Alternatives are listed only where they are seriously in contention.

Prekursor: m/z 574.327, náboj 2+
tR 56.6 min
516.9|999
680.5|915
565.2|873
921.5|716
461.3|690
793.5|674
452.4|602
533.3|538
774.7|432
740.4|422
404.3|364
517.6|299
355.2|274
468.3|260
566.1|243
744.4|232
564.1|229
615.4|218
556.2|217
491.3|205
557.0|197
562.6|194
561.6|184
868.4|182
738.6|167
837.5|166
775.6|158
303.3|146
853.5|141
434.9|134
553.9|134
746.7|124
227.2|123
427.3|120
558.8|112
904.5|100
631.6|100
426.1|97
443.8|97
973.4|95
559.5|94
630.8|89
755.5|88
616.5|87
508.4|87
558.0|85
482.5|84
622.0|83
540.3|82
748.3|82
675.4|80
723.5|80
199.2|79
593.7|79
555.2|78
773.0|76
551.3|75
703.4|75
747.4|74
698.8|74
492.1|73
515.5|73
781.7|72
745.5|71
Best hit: LIQLFETQR
Confidence: near certain, 99%
Chemical formula: C52H86N14O15 | Calculated mass: 1146.6397 Da | Matched intensity: 46% | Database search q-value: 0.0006 | Neutral mass: 1146.639 Da | Residues whose order the peaks leave open: none
Fragment assignments: y5 at 680.5, parent-H2O^2 at 565.2, y7 at 921.5, y7^2 at 461.3, y6 at 793.5, y4 at 533.3, y3 at 404.3, b3 at 355.2, b4 at 468.3, b6 at 744.4, b5 at 615.4, y2 at 303.3, b2 at 227.2, b8 at 973.4, b5 13C at 616.5, a2 at 199.2, y4-H2O at 515.5, b6 13C at 745.5

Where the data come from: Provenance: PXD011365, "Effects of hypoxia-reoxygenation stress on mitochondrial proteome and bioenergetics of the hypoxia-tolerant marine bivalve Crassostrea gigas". Species: Magallana gigas. Experimental condition: material: gill mitochondria. Digestion protease: trypsin. Fragmentation by CID. Low-resolution MS/MS; allow 0.5 m/z on fragment masses.